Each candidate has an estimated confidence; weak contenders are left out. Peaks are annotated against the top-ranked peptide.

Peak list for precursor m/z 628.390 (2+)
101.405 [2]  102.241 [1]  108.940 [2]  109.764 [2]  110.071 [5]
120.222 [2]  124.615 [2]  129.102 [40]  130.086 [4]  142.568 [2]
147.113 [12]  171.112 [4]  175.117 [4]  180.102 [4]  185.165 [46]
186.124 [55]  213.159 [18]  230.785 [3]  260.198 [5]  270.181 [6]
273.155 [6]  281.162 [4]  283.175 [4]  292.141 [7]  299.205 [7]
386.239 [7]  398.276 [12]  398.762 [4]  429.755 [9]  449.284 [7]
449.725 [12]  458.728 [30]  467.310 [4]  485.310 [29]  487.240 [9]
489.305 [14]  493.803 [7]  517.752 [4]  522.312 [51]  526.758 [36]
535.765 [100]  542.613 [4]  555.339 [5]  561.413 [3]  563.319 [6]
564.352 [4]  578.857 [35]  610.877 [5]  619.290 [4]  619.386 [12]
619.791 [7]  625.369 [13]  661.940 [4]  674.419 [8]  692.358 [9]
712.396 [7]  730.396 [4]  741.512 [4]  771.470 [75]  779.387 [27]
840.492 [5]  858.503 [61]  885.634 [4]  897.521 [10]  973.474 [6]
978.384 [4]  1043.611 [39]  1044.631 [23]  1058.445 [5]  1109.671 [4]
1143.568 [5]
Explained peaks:
y1-H2O 129.102
y1-NH3 130.086
y1 147.113
LG internal 171.112
a2 185.165
GK internal 186.124
b2 213.159
y2 260.198
b3 270.181
GKS internal 273.155
b6-NH3^2 283.175
LGK internal 299.205
y7^2 386.239
b4 398.276
y8^2 429.755
b5 485.310
y4 489.305
y9^2 493.803
y10^2 522.312
b11^2 555.339
b6-H2O 564.352
y11^2 578.857
prec-H2O^2 619.386
PGKTQL internal 625.369
y6 674.419
y7 771.470
y8-H2O 840.492
y8 858.503
y10 1043.611
b11 1109.671
Match: VLGKSPGKTQLK
Chance of being right: 99%
Modifications: none | Theoretical neutral mass: 1254.7660 Da | Cleavages seen: 9 of 11 | Neutral mass: 1254.765 Da

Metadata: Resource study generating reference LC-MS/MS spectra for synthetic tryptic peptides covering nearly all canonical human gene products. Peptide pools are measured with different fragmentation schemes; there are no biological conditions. Sample conditions: run type: standard. Method used for fragmentation: HCD. Source: synthetic peptides.